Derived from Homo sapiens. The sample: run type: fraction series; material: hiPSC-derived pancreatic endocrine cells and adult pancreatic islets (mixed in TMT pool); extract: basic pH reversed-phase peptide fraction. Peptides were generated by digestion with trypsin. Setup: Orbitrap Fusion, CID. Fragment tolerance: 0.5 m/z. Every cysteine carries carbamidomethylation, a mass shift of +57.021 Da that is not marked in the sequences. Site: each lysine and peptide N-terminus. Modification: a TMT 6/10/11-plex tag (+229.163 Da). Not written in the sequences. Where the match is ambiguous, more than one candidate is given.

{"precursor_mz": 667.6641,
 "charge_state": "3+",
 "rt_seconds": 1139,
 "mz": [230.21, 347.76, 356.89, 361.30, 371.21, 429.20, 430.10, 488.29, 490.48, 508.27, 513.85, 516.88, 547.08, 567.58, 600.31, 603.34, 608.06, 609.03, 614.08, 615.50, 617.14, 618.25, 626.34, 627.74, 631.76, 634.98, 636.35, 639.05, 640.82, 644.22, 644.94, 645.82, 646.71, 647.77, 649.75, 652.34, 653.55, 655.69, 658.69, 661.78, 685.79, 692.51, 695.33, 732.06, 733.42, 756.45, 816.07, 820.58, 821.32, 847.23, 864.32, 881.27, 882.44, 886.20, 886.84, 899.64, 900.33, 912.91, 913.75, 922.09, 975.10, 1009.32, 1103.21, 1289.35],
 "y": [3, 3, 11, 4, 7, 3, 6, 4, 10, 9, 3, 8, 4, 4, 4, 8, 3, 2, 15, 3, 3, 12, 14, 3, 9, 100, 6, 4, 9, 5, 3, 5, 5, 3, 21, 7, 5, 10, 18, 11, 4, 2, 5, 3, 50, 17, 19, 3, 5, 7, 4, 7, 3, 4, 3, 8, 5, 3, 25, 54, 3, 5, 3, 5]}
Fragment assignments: 356.89 is y(6)^2, 361.30 is b(1), 371.21 is y(3), 490.48 is b(2), 513.85 is y(10)^2, 516.88 is b(8)^2, 600.31 is b(4)-H2O, 618.25 is b(4), 634.98 is y(12)^2, 661.78 is precursor-H2O^3, 692.51 is y(13)^2, 695.33 is y(6)-NH3, 733.42 is b(5), 756.45 is y(15)^2, 816.07 is b(14)^2, 847.23 is b(6), 864.32 is b(15)^2, 913.75 is b(16)^2
Putative peptide: MEGADNQGAGEQGRPVR
Confidence in the match: high, 99%
Theoretical neutral mass: 1999.9697 Da | Error: +0.4 ppm | Backbone bonds with an ion: 11 of 16 | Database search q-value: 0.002 | Termini: one end was not made by the enzyme | Residues whose order the peaks leave open: G3-A4, A9-E11, Q12-R14